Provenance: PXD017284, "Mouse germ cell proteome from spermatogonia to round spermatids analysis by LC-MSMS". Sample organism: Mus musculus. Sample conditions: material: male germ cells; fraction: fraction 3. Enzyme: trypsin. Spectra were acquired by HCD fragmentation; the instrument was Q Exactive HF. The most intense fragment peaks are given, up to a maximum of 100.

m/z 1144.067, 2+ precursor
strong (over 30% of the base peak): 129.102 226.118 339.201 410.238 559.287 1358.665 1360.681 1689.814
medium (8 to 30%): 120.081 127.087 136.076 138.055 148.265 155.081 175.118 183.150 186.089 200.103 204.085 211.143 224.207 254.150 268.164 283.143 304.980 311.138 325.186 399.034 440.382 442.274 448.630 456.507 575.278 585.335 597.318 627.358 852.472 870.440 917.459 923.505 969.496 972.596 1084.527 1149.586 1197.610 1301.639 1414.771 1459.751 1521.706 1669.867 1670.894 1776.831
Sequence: ANSSSGNPLVYLDVGADGQPLGR - 99%
PTMs: none
Elemental formula: C97H155N29O35
Calculated mass: 2286.1240 Da
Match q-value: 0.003
Observed mass: 2286.119 Da
Assigned peaks: 175.118 -> y1 +R, 442.274 -> y4 +PLG, 627.358 -> y6 +GQ, 870.440 -> y9 +GAD, 969.496 -> y10 +V, 1084.527 -> y11 +D, 1197.610 -> y12 +L, 1360.681 -> y13 +Y, 1459.751 -> y14 +V, 1669.867 -> y16 +PL, 186.089 -> b2 +AN, 268.164 -> int. PLG, 325.186 -> int. NPL, 339.201 -> int. QPL, 136.076 -> imm Y